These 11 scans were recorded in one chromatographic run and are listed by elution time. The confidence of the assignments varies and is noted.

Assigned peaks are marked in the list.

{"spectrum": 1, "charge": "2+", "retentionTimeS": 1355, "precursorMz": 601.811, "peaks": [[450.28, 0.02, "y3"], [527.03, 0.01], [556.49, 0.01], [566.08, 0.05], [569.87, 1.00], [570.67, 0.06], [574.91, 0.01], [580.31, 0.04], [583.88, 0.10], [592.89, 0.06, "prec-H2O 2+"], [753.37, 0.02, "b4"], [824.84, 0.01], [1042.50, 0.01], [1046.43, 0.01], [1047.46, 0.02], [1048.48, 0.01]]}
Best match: (+304.21)-TAM(+15.99)EFQR
ID confidence: 0.60

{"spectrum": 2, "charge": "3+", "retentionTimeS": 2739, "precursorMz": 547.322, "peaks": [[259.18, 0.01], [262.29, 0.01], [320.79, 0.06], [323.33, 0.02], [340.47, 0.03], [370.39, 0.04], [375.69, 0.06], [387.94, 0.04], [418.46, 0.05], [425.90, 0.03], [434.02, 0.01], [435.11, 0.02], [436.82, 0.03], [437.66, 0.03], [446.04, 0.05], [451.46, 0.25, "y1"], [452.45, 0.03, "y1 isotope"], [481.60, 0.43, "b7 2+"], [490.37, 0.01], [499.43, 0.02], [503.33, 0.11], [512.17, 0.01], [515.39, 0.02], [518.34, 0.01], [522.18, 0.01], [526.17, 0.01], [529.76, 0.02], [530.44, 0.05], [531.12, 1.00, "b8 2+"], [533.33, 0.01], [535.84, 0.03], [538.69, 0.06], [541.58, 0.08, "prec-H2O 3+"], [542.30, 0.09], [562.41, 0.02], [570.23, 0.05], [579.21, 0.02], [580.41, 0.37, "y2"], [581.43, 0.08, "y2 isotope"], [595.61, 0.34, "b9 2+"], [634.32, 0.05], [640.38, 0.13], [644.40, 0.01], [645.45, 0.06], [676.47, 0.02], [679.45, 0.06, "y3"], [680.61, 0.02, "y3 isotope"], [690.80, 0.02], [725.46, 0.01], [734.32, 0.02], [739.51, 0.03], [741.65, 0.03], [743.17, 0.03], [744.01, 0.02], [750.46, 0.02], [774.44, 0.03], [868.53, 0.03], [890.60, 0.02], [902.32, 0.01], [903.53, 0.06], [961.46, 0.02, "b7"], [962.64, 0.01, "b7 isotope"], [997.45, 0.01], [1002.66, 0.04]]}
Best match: (+304.21)-ELQGSAAVEK(+304.21)
ID confidence: 0.99
Species: Homo sapiens

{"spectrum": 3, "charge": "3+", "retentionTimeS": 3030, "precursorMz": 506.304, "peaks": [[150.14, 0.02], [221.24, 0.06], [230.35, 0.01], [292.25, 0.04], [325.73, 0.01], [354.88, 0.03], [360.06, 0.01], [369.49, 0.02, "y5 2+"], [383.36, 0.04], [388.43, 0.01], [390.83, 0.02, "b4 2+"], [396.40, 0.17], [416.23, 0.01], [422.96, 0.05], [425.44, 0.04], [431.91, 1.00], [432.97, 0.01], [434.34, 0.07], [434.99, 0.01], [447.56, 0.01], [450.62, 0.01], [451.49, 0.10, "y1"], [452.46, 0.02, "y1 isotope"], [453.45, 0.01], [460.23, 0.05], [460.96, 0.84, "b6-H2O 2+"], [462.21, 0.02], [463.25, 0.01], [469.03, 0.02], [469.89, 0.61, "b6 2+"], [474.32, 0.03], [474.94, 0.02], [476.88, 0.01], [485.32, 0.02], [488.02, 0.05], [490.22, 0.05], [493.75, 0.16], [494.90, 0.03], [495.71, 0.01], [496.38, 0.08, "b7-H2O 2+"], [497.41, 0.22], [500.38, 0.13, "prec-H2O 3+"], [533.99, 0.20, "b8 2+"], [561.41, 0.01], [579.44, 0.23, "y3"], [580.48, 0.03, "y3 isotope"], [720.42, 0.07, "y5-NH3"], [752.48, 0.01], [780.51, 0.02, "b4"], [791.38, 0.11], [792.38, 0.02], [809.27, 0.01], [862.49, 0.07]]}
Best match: (+304.21)-YALQSAAGK(+304.21)
ID confidence: 0.90
Species: Homo sapiens

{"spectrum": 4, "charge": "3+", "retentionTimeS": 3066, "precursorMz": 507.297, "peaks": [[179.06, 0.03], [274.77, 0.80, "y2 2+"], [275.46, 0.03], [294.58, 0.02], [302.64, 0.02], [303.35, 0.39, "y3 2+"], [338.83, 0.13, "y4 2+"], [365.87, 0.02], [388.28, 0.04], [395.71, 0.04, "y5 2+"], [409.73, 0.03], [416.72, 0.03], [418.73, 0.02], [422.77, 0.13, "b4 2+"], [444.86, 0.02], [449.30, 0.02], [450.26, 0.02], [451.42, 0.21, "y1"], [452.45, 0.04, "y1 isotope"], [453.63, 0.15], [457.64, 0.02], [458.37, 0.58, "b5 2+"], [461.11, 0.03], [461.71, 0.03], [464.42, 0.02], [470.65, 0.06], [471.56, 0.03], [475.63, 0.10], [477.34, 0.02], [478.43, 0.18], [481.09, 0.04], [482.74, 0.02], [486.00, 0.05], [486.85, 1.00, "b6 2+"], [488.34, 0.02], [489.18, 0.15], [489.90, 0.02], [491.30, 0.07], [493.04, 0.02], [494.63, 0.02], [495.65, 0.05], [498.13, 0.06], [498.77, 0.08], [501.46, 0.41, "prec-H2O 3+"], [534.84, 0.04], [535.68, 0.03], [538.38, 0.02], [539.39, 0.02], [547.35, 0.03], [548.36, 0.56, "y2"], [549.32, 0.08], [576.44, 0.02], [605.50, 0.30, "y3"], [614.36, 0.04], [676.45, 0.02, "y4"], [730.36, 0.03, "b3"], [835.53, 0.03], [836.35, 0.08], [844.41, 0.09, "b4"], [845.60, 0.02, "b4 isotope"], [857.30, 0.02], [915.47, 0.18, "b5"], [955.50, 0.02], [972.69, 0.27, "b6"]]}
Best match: (+304.21)-VYYNAGPK(+304.21)
ID confidence: 0.99
Species: Homo sapiens

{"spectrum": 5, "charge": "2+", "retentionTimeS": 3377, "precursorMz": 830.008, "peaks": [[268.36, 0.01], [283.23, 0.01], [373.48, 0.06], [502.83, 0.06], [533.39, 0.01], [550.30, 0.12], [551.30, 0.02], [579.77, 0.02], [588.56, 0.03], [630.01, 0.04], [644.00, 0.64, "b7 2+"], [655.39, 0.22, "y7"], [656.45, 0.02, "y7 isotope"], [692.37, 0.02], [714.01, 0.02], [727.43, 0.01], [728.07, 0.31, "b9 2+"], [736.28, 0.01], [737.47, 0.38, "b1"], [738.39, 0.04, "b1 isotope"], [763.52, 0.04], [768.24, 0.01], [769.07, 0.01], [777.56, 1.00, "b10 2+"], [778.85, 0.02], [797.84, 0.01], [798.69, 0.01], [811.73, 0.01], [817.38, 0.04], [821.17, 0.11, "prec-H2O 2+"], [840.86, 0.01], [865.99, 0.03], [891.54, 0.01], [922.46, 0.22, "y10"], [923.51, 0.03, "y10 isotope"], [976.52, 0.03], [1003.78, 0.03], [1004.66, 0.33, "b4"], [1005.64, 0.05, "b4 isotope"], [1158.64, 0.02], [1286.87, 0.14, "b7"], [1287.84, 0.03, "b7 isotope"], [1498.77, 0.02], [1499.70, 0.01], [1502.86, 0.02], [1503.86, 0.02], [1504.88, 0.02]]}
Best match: (+304.21)-K(+304.21)PGLPGQPAVS
ID confidence: 0.99
Species: Homo sapiens

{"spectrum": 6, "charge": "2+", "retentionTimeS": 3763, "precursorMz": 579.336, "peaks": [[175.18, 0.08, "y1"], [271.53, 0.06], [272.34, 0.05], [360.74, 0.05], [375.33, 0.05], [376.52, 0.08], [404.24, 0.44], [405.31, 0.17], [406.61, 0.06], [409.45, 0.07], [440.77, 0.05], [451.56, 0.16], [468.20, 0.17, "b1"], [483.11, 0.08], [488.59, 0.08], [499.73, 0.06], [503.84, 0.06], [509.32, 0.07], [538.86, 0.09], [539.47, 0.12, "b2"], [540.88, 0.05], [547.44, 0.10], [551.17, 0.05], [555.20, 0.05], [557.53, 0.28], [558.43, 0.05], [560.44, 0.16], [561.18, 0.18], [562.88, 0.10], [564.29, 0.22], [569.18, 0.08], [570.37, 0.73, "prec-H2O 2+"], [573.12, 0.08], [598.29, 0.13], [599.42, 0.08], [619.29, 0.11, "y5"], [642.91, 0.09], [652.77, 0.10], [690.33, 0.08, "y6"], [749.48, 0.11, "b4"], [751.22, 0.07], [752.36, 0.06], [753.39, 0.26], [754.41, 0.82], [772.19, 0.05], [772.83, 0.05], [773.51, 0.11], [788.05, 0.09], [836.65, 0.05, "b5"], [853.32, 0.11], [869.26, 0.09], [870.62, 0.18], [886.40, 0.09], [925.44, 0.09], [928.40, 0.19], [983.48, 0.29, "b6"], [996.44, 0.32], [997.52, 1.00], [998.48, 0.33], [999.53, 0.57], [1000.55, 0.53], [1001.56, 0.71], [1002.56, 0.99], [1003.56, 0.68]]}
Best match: (+304.21)-YAPLSFR
ID confidence: 0.90
Species: Homo sapiens

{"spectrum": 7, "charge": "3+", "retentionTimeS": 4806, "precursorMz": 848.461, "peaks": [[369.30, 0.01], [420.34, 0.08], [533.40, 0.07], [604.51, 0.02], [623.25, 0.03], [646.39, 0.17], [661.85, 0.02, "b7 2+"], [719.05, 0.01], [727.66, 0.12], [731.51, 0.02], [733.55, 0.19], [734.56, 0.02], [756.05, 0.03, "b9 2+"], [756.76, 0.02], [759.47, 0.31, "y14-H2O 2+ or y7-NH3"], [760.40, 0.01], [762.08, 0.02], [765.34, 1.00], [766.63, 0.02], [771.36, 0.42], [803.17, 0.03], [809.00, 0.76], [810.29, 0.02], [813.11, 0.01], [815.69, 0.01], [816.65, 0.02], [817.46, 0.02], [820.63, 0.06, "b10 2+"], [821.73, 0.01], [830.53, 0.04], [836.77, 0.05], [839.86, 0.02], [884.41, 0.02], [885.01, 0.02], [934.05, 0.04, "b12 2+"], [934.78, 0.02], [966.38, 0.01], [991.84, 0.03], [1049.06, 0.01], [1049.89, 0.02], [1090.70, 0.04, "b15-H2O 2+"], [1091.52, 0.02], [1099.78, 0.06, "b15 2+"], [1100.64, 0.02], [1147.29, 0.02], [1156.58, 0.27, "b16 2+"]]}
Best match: (+304.21)-K(+304.21)LASQADSTEQVDDTILT
ID confidence: 0.90
Species: Homo sapiens

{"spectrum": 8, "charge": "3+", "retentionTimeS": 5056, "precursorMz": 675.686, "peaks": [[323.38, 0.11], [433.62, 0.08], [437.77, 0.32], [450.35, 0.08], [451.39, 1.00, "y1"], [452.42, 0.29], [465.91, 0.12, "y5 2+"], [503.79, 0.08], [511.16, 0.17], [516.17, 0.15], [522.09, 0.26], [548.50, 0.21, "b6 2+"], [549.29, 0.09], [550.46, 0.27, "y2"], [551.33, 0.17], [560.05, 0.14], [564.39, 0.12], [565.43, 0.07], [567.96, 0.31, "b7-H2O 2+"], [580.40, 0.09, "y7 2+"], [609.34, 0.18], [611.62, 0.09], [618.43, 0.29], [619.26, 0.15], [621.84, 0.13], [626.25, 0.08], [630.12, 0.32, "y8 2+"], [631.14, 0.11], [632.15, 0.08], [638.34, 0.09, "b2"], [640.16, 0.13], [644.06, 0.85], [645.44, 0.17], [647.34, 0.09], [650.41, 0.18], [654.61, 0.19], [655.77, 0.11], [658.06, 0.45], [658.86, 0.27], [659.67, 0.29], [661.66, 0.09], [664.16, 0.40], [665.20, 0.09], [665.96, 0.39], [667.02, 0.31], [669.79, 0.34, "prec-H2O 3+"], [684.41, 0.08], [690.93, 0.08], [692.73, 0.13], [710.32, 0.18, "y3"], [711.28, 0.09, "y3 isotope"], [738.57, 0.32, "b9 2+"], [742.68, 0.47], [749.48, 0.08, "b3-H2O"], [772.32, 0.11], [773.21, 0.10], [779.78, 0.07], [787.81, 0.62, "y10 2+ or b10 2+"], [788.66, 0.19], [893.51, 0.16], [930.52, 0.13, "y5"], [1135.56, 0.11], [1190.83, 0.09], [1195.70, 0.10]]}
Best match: (+304.21)-M(+15.99)WEVQTGYC(+57.02)VK(+304.21)
ID confidence: 0.98
Species: Homo sapiens

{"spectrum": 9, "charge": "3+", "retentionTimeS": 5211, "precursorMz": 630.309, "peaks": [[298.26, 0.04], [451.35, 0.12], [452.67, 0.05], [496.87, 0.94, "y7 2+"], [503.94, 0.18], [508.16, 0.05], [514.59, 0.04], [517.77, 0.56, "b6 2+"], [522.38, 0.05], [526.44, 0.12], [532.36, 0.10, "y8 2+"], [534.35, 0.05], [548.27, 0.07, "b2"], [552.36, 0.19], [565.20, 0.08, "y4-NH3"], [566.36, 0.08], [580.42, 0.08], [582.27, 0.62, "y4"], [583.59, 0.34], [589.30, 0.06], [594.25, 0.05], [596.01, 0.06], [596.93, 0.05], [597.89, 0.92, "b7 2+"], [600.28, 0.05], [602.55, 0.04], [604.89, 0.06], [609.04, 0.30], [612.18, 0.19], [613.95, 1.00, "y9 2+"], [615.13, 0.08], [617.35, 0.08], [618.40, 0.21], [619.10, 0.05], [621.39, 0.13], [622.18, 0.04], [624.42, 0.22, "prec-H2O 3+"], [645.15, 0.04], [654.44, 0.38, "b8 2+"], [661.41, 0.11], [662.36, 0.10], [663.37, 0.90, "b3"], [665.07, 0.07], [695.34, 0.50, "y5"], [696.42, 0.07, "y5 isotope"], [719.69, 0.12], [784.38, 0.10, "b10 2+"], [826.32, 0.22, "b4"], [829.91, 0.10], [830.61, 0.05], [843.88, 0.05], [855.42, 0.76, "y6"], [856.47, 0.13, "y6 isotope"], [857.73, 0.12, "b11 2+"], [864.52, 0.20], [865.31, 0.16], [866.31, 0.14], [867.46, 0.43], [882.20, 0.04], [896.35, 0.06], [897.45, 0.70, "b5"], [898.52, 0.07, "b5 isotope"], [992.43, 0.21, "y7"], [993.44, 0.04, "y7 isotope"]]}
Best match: (+304.21)-GWDYAHC(+57.02)LPYFR
ID confidence: 0.99
Species: Homo sapiens

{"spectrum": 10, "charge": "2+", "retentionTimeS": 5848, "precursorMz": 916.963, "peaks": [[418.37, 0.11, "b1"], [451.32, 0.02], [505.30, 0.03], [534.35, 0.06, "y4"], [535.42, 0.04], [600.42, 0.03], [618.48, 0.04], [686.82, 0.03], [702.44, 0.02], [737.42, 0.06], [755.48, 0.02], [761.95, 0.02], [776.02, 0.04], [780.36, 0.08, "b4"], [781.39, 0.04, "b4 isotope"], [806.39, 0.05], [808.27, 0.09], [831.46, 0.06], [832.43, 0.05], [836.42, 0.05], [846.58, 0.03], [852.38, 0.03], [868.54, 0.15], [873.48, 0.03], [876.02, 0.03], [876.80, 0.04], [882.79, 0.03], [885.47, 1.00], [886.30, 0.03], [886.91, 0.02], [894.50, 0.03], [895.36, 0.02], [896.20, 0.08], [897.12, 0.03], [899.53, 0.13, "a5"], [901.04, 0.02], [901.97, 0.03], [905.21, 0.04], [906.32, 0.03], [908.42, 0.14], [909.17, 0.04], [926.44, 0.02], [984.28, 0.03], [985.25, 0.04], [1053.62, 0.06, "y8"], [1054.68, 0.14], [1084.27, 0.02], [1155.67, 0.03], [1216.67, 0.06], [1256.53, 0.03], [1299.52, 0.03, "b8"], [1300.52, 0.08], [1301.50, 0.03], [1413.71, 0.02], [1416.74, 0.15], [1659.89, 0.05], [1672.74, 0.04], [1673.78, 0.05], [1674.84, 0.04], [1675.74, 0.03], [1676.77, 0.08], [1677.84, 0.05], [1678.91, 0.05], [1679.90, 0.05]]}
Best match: (+304.21)-LC(+57.02)SDFQEDIVFR
ID confidence: 0.90
Species: Homo sapiens

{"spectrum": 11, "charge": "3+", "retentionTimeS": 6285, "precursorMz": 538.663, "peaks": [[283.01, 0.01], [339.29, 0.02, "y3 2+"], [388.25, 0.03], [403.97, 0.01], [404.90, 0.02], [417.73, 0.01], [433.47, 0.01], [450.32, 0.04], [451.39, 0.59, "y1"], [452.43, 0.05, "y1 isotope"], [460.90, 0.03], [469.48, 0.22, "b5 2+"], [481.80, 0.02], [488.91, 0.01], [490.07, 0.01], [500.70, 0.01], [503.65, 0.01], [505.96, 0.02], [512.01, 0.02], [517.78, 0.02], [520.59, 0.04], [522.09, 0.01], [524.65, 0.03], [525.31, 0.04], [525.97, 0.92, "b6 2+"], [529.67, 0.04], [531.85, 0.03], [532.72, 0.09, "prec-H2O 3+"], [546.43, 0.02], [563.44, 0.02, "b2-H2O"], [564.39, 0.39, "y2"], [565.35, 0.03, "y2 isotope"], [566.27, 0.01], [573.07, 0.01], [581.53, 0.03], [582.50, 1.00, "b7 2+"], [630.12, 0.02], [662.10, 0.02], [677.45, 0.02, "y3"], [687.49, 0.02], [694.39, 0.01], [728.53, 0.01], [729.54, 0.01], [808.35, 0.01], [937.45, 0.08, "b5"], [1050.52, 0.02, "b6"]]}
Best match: (+304.21)-EFLNELLK(+304.21)
ID confidence: 0.99
Species: Homo sapiens

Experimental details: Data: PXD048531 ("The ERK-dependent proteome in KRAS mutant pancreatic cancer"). Biological source: Homo sapiens. Urea lysis, reduction/alkylation, LysC/trypsin digestion, TMTpro 16-plex labelling, high-pH RP fractionation (24 proteome fractions; Fe-NTA then TiO2 phosphoenrichment), nanoLC C18 120 min on Orbitrap Fusion Lumos, SPS-MS3 for proteome, HCD MS2 for phosphoproteome. The sample: material: cultured cells; health: pancreatic ductal adenocarcinoma (KRAS mutant); extract: total peptides (global proteome); multiplexed conditions: SCH772984 1 uM vs vehicle (DMSO), 1 h and 24 h; fraction: 16. Digestion was done with trypsin. MS instrument: Orbitrap Fusion Lumos | fragmentation: CID. Fragments were measured at unit resolution, so match them within 0.5 m/z.